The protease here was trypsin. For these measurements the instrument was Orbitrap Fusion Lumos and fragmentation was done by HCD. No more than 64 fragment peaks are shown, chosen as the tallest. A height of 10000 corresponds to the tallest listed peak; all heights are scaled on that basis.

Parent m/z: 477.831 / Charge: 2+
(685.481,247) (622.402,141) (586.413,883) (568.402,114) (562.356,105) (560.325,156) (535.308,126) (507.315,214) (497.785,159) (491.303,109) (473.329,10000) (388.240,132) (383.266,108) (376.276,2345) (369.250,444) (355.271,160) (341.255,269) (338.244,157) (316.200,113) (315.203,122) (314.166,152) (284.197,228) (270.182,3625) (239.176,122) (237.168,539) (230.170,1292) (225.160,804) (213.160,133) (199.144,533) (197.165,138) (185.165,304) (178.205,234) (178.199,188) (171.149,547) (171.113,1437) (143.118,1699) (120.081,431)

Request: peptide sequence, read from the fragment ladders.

Neutral mass 953.647 Da (precursor m/z 477.831, 2+).

y series, C-terminal end first, starting from the mass of water plus a proton (19.018):
y1 376.276: +357.258 = K(+229.16)
y2 473.329: +97.053 = P
y3 586.413: +113.084 = L/I
y4 685.481: +99.068 = V
Subtracting the last y ion from MH+: 269.17 = maybe L/I + R; order not shown

Stepping through the b ions from the N-terminus, beginning from a proton (1.007):
b2 171.113: +170.106 = maybe A + V, or G + L/I; order not shown
b3 270.182: +99.069 = V
b4 369.250: +99.068 = V
MH+ less water exceeds the last b ion by 567.39, corresponding to a stretch that the mass alone does not identify

Combined: {170.106}VVLPK(tmt). These steps give only the mass of each gap. I and L are not distinguished.

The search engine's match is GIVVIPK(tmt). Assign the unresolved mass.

Gap 170.106 -> GI (170.106)
Total: 953.648 Da calculated, 953.647 Da from the precursor.

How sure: 0.95
Marked peaks: a(2) 143.118, b(2) 171.113, int. VV-CO 171.149, int. IV-CO 185.165, int. VV 199.144, int. IV 213.160, tag ion 230.170, b(3) 270.182, a(4) 341.255, b(4) 369.250, y(1) 376.276, y(2) 473.329, y(3)-H2O 568.402, y(3) 586.413, y(4) 685.481